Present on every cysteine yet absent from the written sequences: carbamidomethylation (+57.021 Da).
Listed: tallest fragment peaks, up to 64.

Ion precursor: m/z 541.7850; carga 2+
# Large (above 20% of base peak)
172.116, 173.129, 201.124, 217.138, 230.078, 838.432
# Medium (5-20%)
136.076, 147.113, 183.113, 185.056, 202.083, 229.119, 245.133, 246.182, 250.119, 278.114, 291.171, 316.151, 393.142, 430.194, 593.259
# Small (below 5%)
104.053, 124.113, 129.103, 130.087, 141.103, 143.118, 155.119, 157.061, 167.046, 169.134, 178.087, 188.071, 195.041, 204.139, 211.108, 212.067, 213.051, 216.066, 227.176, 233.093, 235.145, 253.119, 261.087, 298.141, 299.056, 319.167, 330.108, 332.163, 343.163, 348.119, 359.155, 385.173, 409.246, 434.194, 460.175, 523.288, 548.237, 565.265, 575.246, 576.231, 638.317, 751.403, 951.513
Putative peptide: MISLDNYVK
P(correct): 99%
Mods: none
Calculated mass: 1081.5478 Da
Share of listed intensity explained: 39%
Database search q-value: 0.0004
Precursor neutral mass: 1081.555 Da
Order not shown by the fragments: none
Fragment matches: 104.05 (immonium M); 129.10 (y1-H2O); 130.09 (y1-NH3); 136.08 (immonium Y); 147.11 (y1); 217.14 (a2); 245.13 (b2); 246.18 (y2); 298.14 (int(SLD-H2O)); 316.15 (int(SLD)); 332.16 (b3); 343.16 (int(LDN)); 393.14 (int(DNY)); 409.25 (y3); 430.19 (int(SLDN)); 523.29 (y4); 638.32 (y5); 751.40 (y6); 838.43 (y7); 951.51 (y8)

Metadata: The biological material was derived from Mytilus galloprovincialis. Digestive gland homogenised in RIPA buffer; 100 µg protein digested by FASP with trypsin, STAGE-tip cleanup; nano RSLC separation, positive ESI on Orbitrap Velos Pro, data-dependent top-10 CID, label-free. Sample details: material: digestive gland. Digestion of the proteins employed trypsin. The instrument used was LTQ Orbitrap Velos.